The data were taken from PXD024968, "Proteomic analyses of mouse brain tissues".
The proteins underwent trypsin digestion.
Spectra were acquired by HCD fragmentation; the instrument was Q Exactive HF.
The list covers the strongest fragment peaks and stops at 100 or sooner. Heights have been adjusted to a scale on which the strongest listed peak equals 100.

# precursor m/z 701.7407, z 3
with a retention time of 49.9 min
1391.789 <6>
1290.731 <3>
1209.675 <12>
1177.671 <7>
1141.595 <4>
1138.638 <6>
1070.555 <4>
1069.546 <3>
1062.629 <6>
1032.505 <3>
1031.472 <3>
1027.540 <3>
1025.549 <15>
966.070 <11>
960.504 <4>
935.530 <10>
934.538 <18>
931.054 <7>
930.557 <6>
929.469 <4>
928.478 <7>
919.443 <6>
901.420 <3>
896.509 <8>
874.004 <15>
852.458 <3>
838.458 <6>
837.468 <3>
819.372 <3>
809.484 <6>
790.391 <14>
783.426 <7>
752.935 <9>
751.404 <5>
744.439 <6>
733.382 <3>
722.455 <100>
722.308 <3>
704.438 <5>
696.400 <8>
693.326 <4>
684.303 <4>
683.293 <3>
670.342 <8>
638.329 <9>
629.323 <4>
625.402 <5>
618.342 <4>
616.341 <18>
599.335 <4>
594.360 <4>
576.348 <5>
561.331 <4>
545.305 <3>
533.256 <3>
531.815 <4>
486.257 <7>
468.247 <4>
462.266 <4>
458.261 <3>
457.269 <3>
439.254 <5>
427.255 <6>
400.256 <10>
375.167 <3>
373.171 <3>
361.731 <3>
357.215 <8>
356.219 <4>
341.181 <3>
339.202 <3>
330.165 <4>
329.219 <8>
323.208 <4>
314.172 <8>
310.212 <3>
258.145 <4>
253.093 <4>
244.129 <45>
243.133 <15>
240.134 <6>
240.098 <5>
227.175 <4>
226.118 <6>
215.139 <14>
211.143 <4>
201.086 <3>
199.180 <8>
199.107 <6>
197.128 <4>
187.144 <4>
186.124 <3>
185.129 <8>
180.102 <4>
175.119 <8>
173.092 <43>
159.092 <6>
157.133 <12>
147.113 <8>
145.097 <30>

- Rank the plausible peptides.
  TAAIEIITLDKPDPPKGPVK - 99%

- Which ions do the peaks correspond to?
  {"y_1 +K": 147.113, "y_4 +GPV": 400.256, "y_6 +PK": 625.402, "y_7 +P": 722.455, "y_7^2+": 361.731, "y_9 +PD": 934.538, "y_10 +K": 1062.629, "y_10^2+": 531.815, "y_11 +D": 1177.671, "y_12 +L": 1290.731, "y_13 +T": 1391.789, "y_13^2+": 696.400, "y_14^2+ +I": 752.935, "y_15^2+ +I": 809.484, "y_16^2+ +E": 874.004, "y_17^2+ +I": 930.557, "y_18^2+ +A": 966.070, "b_2 +TA": 173.092, "b_3 +A": 244.129, "b_4 +I": 357.215, "b_5 +E": 486.257, "b_6 +I": 599.335, "y_14-NH3^2+": 744.439, "b_3-H2O": 226.118, "b_4-H2O": 339.202, "b_5-H2O": 468.247, "a_2": 145.097, "a_4": 329.219, "a_5": 458.261, "AI-CO internal": 157.133, "AI internal": 185.129, "KG internal": 186.124, "IT-CO internal": 187.144, "PV internal": 197.128, "II-CO internal": 199.180, "IT internal": 215.139, "II internal": 227.175, "IE internal": 243.133, "AIE internal": 314.172, "PPK internal": 323.208, "TLD internal": 330.165, "DKP internal": 341.181, "IEI internal": 356.219, "AIEI internal": 427.255, "EIIT internal": 457.269, "PPKGPV internal": 576.348, "y_17^2+ iso1": 931.054}

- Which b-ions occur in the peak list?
  b2, b3, b4, b5 and b6.

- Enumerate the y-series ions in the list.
  y1, y4, y6, y7, y9, y10, y11, y12, y13, y14, y15, y16, y17 and y18.

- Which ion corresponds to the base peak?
  The m/z 722.455 peak is y_7, meaning the last 7 residues (PPKGPVK), charge 1+.

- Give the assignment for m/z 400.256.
  The peak at m/z 400.256 is y_4: the last 4 residues (GPVK), charge 1+.